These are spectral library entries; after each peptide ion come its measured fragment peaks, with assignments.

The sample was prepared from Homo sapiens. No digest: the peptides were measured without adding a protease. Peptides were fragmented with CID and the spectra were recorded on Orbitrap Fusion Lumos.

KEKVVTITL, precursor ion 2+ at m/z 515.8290
m=151.0682;h=8
m=151.0759;h=6
m=178.2454;h=6
m=178.2515;h=46
m=178.2615;h=100
m=187.1438;h=6
m=215.1394;h=9 = y2-H2O
m=233.1495;h=28 = y2
m=316.1865;h=42 = int TIT
m=339.2034;h=4
m=367.1983;h=9
m=399.7582;h=5 = b7++
m=415.1965;h=5
m=432.2722;h=7
m=432.7638;h=6
m=436.2860;h=12
m=439.2138;h=5
m=441.2762;h=17 = b8-H2O++
m=449.6884;h=5
m=450.1887;h=6
m=450.2325;h=10
m=450.2850;h=14 = b8++
m=459.2880;h=4
m=485.3044;h=4 = b4
m=497.2477;h=20
m=498.3040;h=7
m=501.0184;h=30
m=584.3778;h=17 = b5
m=627.3564;h=8
m=667.3229;h=7
m=685.4244;h=18 = b6
m=714.2850;h=50
m=770.4506;h=7
m=781.4836;h=8 = b7-NH3
m=786.4760;h=5
m=795.4466;h=8
m=798.5087;h=52 = b7
m=804.4081;h=20
m=826.4691;h=5
m=902.5569;h=15 = y8
Probability correct: 99%

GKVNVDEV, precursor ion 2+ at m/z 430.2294
m=151.0696;h=4
m=178.2585;h=45
m=186.1238;h=7 = b2
m=208.9533;h=10
m=210.9503;h=6
m=229.1181;h=6 = y2-H2O
m=245.0767;h=9
m=285.1923;h=4 = b3
m=311.2361;h=2
m=318.9219;h=16
m=320.9190;h=32
m=337.2532;h=3
m=342.0165;h=6
m=344.1449;h=7 = y3-H2O
m=359.0282;h=32
m=360.0287;h=100
m=361.0257;h=12
m=362.1555;h=19 = y3
m=370.1177;h=4
m=371.6897;h=4 = b7++
m=382.2085;h=2 = b4-NH3
m=393.2061;h=6 = y7-NH3++
m=394.3102;h=7
m=399.2348;h=7 = b4
m=407.2271;h=7
m=412.3208;h=34
m=412.7119;h=3
m=415.0358;h=3
m=443.2145;h=3 = y4-H2O
m=461.2238;h=5 = y4
m=481.2778;h=5 = b5-NH3
m=498.3034;h=28 = b5
m=528.7975;h=4
m=557.2567;h=3 = y5-H2O
m=575.2676;h=3 = y5
m=613.3287;h=9 = b6
m=656.3249;h=3 = y6-H2O
m=674.3371;h=7 = y6
m=686.3354;h=7
m=742.3732;h=35 = b7
Probability correct: 99%

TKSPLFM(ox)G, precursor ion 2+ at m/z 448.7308
m=151.0750;h=5
m=178.2505;h=12
m=178.2603;h=58
m=212.1395;h=9 = b2-H2O
m=223.0748;h=13 = y2
m=230.1499;h=38 = b2
m=317.1821;h=8 = b3
m=337.2524;h=5
m=361.0282;h=4
m=362.0264;h=9
m=363.0235;h=4
m=370.1430;h=14 = y3
m=377.1823;h=7
m=379.2159;h=4
m=393.0092;h=4
m=393.0859;h=10
m=394.3101;h=9
m=397.2166;h=5
m=402.2095;h=22 = b7-H2O++
m=403.1612;h=70
m=411.2146;h=38 = b7++
m=412.3208;h=29
m=416.7308;h=9 = p-CH4SO++
m=417.1611;h=6
m=430.0881;h=6
m=430.2066;h=4
m=430.2444;h=5
m=430.3316;h=51
m=431.0886;h=11
m=431.2177;h=4
m=432.0871;h=92
m=433.0844;h=44
m=481.2761;h=6
m=527.3184;h=9 = b5
m=580.2798;h=17 = y5
m=649.3018;h=5 = y6-H2O
m=656.3781;h=5 = b6-H2O
m=667.3127;h=100 = y6
m=674.3899;h=15 = b6
m=685.3912;h=4
Probability correct: 99%